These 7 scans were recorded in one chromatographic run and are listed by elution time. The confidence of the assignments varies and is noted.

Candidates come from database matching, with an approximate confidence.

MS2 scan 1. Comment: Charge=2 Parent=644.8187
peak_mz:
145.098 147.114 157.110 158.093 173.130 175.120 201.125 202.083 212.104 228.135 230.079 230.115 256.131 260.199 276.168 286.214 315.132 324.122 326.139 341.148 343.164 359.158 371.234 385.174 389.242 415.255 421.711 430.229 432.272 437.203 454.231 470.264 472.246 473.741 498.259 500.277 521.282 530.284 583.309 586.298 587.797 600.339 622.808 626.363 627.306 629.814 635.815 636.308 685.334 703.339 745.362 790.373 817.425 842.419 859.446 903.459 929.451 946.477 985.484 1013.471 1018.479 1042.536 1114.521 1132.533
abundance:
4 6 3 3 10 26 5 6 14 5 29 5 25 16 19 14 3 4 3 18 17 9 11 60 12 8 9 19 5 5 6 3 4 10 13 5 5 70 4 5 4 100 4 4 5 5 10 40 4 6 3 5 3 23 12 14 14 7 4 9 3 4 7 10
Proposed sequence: no confident match

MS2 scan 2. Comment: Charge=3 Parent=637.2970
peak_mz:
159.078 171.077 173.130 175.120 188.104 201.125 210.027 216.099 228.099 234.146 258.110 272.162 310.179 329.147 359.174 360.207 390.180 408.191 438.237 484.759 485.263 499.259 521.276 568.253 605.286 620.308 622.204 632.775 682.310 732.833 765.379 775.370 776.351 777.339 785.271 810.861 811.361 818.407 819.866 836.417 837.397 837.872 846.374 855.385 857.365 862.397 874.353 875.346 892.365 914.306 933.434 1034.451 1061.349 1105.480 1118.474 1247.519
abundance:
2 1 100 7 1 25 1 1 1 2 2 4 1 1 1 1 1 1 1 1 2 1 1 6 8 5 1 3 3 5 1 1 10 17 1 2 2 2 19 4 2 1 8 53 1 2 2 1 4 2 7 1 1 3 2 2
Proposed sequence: SIASSTVESRN[Deamidated]GDNNMAR [very strong, 99%]
Matched intensity: 82%
Residues the ladder does not order: S1-I2, S9-R10, G12-D13, N14-A17
Identified fragments: int AS 159.078, a2 173.130, y1 175.120, b2 201.125, b3 272.162, y10 2+ 568.253, y5 605.286, y11 2+ 632.775, y12 2+ 682.310, y13 2+ 732.833, y14 2+ 776.351, y7 777.339, y15-H2O 2+ 810.861, y15-H2O 2+ isotope 811.361, y15 2+ 819.866, y16-H2O 2+ 846.374, y16 2+ 855.385, y8-H2O 874.353, y8 892.365, y10-NH3 1118.474, y11-NH3 1247.519

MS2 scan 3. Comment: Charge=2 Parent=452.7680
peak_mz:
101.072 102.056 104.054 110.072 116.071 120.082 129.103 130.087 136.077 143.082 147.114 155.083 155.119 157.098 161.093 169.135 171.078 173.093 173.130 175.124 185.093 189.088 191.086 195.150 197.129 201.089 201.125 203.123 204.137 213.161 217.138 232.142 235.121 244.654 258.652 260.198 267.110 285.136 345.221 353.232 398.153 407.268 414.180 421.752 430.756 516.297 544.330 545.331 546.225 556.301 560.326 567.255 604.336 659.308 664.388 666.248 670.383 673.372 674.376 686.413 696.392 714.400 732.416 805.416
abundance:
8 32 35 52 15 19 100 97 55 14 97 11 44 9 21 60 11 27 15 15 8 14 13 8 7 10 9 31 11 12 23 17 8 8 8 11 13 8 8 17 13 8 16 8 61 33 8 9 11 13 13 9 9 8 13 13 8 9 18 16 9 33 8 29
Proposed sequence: [Delta:H(2)C(2)]-TLRYPTK [weak, 55%]
Identified fragments: y1-H2O 129.103, y1-NH3 130.087, imm. Y 136.077, y1 147.114, a2 213.161, b4 560.326, y5 664.388

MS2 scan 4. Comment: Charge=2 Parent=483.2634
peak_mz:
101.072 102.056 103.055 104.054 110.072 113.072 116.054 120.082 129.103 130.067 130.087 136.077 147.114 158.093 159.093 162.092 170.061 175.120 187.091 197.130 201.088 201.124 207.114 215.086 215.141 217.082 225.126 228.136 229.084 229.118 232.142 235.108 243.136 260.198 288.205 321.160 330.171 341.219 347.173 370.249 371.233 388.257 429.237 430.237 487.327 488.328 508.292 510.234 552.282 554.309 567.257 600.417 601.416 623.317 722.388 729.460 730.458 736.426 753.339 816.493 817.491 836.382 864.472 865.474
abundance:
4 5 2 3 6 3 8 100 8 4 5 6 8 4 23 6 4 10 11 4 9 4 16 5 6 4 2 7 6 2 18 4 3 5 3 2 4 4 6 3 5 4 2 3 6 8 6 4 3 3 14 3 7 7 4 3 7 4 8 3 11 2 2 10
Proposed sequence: ELGLDVYR via the M+1 peak [very weak, 20%] or TLESRFGR [very weak, 5%]
Identified fragments (first sequence): a1 102.056, imm. Y 136.077, y1-NH3 158.093, y1 175.120, a2 215.141, b2-H2O 225.126, b2 243.136, y2-NH3 321.160, y4 552.282, y6 722.388

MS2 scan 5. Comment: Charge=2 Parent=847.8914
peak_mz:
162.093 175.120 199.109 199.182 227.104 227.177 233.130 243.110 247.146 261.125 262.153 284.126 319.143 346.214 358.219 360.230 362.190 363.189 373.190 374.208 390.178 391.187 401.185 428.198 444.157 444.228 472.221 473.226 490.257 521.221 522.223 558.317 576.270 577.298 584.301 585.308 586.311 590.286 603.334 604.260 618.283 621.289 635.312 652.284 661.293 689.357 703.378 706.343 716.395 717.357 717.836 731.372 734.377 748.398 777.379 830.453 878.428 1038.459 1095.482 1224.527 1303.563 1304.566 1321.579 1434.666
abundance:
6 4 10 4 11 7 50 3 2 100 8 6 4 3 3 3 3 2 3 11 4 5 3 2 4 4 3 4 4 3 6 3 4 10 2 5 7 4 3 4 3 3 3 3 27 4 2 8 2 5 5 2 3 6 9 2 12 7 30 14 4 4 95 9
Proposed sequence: [Delta:H(2)C(2)]-YALPEGC[Carbamidomethyl]TAESVESR [strong, 85%]
Matched intensity: 76%
Residues the ladder does not order: Y1-A2, S11-E13
Identified fragments: a1 162.093, y1 175.120, int PE-CO 199.109, int PE 227.104, a2 233.130, b2 261.125, y2 262.153, int PEG 284.126, a3 346.214, b3 374.208, int PEGC[Carbamidomethyl] 444.157, y5 577.298, y12-H2O 2+ 652.284, y12 2+ 661.293, y6 706.343, y13 2+ 717.836, y7 777.379, y8 878.428, y9 1038.459, y10 1095.482, y11 1224.527, y12-H2O 1303.563, y12-H2O isotope 1304.566, y12 1321.579, y13 1434.666

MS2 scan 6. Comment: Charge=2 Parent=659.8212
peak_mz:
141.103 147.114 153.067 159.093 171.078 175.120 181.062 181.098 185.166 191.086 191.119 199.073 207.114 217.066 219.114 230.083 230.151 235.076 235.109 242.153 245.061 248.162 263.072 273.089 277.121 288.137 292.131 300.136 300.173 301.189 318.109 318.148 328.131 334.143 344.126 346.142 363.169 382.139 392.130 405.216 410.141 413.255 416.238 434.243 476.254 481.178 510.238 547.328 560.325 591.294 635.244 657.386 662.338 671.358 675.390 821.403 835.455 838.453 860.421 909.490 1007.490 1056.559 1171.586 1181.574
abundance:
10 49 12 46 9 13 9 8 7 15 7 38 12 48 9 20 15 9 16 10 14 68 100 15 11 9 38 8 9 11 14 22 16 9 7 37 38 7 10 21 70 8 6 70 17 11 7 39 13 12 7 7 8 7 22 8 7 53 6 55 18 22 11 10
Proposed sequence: M[Oxidation]DFAYQLWTK [strong, 90%]
Matched intensity: 72%
Residues the ladder does not order: none
Identified fragments: y1 147.114, imm. W 159.093, int FA-CO 191.119, b2-CH4SO 199.073, int AY-CO 207.114, int FA 219.114, y2-H2O 230.151, a2 235.076, int AY 235.109, int QL 242.153, b2-H2O 245.061, y2 248.162, b2 263.072, int WT 288.137, int YQ 292.131, int LW 300.173, int DFA 334.143, b3-CH4SO 346.142, int AYQ 363.169, b3-H2O 392.130, int YQL 405.216, b3 410.141, y3 434.243, int AYQL 476.254, b4 481.178, int FAYQ 510.238, y4 547.328, int YQLW 591.294, y5 675.390, y6 838.453, y7 909.490, y8 1056.559, y9 1171.586

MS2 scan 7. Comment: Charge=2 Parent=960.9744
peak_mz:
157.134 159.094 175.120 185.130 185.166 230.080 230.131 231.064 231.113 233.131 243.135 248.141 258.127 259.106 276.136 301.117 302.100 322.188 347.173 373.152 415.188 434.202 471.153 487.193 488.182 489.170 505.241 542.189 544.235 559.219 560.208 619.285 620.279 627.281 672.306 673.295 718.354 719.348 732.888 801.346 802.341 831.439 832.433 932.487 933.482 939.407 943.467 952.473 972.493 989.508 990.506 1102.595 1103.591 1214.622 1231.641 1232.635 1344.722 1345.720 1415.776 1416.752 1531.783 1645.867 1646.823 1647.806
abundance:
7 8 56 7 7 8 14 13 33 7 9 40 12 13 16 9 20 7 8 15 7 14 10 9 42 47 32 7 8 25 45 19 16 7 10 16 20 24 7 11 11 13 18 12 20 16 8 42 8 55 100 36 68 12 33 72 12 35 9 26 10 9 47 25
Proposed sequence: EFNDALELGTIVNASGDR [moderate, 70%] or QFNDALELGTIVNASGDR via the M+1 peak [very weak, 5%]
Identified fragments (first sequence): int AL-CO 157.134, y1 175.120, int AL 185.130, int ND 230.080, int LE 243.135, b2-H2O 259.106, int NDA 301.117, y3 347.173, b3-H2O 373.152, y4 434.202, b4-H2O 488.182, b4-NH3 489.170, y5 505.241, b5-H2O 559.219, b5-NH3 560.208, y6 619.285, b6-H2O 672.306, b6-NH3 673.295, y7 718.354, b7-H2O 801.346, y8 831.439, y9 932.487, y10 989.508, y11 1102.595, y12-NH3 1214.622, y12 1231.641, y13 1344.722

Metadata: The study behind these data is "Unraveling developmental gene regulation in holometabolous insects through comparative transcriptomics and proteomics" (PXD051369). Sample organism: Bombyx mori. Cryo-milled whole animals lysed in LDS/DTT, short NuPAGE gel run, in-gel trypsin digestion, C18 StageTips; 50 cm C18 nanoLC, Orbitrap Exploris 480, positive mode, top-20 DDA; MaxQuant LFQ. Conditions of this sample: material: whole animal; time: egg, freshly laid (white); stage: egg. The peptides result from digestion with trypsin. MS2 spectra: HCD, acquired on Orbitrap Exploris 480.